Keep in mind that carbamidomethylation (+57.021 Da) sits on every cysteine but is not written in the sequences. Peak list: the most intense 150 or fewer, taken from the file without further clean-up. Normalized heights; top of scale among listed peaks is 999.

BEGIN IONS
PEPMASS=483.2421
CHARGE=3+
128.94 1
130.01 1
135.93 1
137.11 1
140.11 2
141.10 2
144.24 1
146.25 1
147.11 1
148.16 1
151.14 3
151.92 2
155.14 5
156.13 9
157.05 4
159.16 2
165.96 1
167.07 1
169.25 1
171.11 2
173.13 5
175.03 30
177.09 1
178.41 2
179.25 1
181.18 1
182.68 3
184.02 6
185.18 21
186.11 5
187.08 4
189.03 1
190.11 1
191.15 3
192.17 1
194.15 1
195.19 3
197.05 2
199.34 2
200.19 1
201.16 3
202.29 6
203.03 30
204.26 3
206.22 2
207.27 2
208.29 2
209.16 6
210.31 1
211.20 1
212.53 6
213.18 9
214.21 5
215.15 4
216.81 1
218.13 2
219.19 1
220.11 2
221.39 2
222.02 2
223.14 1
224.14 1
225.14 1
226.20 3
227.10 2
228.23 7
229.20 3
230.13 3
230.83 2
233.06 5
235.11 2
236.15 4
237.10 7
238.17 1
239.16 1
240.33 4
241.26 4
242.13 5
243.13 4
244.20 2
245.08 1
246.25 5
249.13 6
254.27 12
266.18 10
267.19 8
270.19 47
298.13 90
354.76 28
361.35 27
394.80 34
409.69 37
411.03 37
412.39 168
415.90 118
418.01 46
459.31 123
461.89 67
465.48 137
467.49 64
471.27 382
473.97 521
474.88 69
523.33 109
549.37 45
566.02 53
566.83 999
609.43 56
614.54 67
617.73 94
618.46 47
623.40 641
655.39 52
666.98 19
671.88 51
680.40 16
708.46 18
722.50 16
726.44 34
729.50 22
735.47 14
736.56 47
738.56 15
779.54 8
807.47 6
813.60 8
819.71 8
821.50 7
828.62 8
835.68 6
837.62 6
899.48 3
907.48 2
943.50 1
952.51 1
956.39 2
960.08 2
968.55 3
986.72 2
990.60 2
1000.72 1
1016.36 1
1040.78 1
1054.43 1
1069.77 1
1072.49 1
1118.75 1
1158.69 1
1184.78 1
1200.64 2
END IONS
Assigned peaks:
* 566.83 = y(9)^2+
* 623.40 = y(10)^2+
* 459.31 = y(7)^2+ or b(8)^2+
* 415.90 = y(10)^3+
* 523.33 = y(8)^2+
* 298.13 = b(3)-H2O
* 614.54 = y(10)-H2O^2+
* 203.03 = b(2)
* 185.18 = b(2)-H2O
Proposed peptide: DSLSQEQEVTRR
Reliability: secure
Mods: none
Elemental formula: C57H98N20O24
Calculated mass: 1446.7063 Da
Error: -1.3 ppm
Bond coverage: 3 of 11
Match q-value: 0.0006

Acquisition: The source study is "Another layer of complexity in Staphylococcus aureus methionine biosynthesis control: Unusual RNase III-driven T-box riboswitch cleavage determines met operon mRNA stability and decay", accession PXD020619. The sample was prepared from Staphylococcus aureus subsp. aureus str. Newman. Experimental condition: strain: Newman; material: cells; medium: chemically defined medium without methionine; treatment: methionine addition after methionine deprivation; dose: 10 mM methionine. Protease: trypsin. Fragment tolerance: 0.5 m/z.